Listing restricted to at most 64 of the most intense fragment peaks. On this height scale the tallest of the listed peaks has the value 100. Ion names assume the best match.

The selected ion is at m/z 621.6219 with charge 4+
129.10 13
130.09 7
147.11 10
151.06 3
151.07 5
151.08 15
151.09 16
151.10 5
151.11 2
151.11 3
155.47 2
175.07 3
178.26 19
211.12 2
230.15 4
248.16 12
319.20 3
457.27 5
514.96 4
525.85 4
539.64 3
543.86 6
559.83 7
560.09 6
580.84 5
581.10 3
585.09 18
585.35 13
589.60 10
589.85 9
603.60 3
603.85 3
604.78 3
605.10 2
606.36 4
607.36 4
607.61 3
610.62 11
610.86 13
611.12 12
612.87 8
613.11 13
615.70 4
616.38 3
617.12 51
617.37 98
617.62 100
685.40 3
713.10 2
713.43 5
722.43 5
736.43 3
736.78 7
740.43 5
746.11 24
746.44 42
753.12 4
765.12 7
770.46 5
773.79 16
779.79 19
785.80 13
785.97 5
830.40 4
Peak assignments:
- 147.11: y1
- 248.16: y2
- 319.20: y3
- 230.15: y6+++
- 785.97: y15++
- 585.35: b5
- 457.27: b8++
- 736.43: b14++
- 514.96: b15+++
- 722.43: b20+++
- 746.11: b21+++
- 779.79: b22+++
- 129.10: y1-H2O
- 130.09: y1-NH3
- 151.10: y3-H2O++
- 211.12: b2-NH3
- 617.12: precursor-H2O++++
- 617.37: precursor-NH3++++
- 617.62: precursor-NH3++++ iso1
- 746.44: b21+++ iso1
First choice: ARTKQTARKSTGGKAPRKQLATK (90%)
Calculated monoisotopic mass: 2482.4568 Da | Error: +0.7 ppm | Matched intensity: 59% | Backbone bonds with an ion: 8 of 22 | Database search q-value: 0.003 | Residues whose order the peaks leave open: A1-Q5, T6-R8, K9-K14, P16-R17, K18-L20

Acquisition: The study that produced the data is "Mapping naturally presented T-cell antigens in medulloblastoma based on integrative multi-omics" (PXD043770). The origin of the sample is Homo sapiens. Experimental condition: material: brain tumor tissue; clinical group: medulloblastoma; extract: HLA class II immunoprecipitation (Tü39 and L243). Digestion protocol: none (no protease). How were the spectra acquired? On Orbitrap Fusion Lumos, using HCD.